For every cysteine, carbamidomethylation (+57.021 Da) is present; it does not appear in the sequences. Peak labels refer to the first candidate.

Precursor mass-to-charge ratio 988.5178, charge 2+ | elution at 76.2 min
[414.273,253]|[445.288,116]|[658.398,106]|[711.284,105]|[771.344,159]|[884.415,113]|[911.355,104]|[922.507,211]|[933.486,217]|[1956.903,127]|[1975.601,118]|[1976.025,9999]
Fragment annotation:
* 771.344 = y7
* 414.273 = b4
* 658.398 = b6 +PF
* 922.507 = b8 +TY
* 1976.025 = p
Shortlist: {"KTIAPFTYGILGGFDYGR": 0.90}
Molecular formula: C94H138N22O25; Calculated monoisotopic mass: 1975.0203 Da; Precursor mass error: +0.4 ppm; Share of listed intensity explained: 92%; Measured neutral mass: 1975.021 Da; Order not fixed by the main ion series: K1-A4, P5-F6, T7-Y8, G9-L11, G12-R18

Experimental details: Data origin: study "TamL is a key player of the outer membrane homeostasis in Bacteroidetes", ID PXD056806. The sample analysed here came from Flavobacterium johnsoniae. Conditions of this sample: medium: CYE medium. Enzymatic digestion was performed using trypsin. The instrument used was timsTOF Pro.